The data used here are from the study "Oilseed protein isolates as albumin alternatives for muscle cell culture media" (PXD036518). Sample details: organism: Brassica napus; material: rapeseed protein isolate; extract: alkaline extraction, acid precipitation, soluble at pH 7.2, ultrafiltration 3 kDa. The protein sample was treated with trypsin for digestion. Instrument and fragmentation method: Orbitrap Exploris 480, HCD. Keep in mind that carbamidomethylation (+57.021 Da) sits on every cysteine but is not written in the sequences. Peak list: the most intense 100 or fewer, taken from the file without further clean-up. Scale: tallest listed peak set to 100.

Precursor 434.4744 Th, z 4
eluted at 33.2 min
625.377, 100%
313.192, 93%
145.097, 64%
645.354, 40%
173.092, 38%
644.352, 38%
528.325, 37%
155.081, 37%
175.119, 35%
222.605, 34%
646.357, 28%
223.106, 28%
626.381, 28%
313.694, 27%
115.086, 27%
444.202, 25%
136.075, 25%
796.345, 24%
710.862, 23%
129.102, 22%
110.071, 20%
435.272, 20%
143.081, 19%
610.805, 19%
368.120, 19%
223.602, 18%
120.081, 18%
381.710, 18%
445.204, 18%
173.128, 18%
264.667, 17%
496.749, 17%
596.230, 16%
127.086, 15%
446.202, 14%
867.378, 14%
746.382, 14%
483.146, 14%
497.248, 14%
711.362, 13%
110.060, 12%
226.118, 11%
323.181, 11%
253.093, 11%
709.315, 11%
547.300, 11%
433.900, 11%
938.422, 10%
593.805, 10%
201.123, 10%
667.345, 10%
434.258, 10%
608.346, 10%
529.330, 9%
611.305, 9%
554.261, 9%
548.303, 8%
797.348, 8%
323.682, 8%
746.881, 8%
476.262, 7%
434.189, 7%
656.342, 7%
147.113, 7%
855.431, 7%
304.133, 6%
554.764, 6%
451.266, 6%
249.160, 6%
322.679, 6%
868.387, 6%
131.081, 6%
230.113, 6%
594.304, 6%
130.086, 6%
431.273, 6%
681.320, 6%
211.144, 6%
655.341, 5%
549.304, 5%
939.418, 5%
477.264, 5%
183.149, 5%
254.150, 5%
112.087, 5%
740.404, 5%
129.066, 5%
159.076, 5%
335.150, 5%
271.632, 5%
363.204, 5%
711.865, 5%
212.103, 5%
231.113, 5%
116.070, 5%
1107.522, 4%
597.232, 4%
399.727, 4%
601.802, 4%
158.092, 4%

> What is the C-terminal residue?
Arginine, R.

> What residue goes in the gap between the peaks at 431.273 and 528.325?
Taking the difference yields 97.052, in agreement with proline (P), residue mass 97.053.

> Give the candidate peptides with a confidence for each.
ATAASLLDHDDPPQKR, probability 99%

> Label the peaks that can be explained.
imm. H 110.071; imm. R-NH3 112.087; internal AA-CO 115.086; internal AS-CO 131.081; internal AA 143.081; a2 145.097; b2-H2O 155.081; y1-NH3 158.092; internal AS 159.076; b2 173.092; internal SL-CO 173.128; y1 175.119; internal SL 201.123; internal AAS-H2O 212.103; b3-H2O 226.118; internal AAS 230.113; internal DH 253.093; y4++ 264.667; y5++ 313.192; y5++ isotope 313.694; internal DHD 368.120; y3 431.273; internal PPQK 451.266; internal DHDD 483.146; y8++ 496.749; y8++ isotope 497.248; y4 528.325; y4 isotope 529.330; y9++ 554.261; y9++ isotope 554.764; y10-H2O++ 601.802; y5-NH3 608.346; y10++ 610.805; y10++ isotope 611.305; y5 625.377; y5 isotope 626.381; y11++ 667.345; y12++ 710.862; y12++ isotope 711.362; y12++ 2nd isotope 711.865; y6 740.404; y13++ 746.382; y13++ isotope 746.881; y7 855.431; y9 1107.522

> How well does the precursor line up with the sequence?
The calculated value is m/z 434.4747, and the resulting error is -0.7 ppm.

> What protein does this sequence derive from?
Amine oxidase (HID58_048148, A0ABQ8B199, Brassica napus), residues 618 to 633; number of other genes with the same peptide: 6.

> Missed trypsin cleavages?
Cleavage was missed after K15, for a total of 1.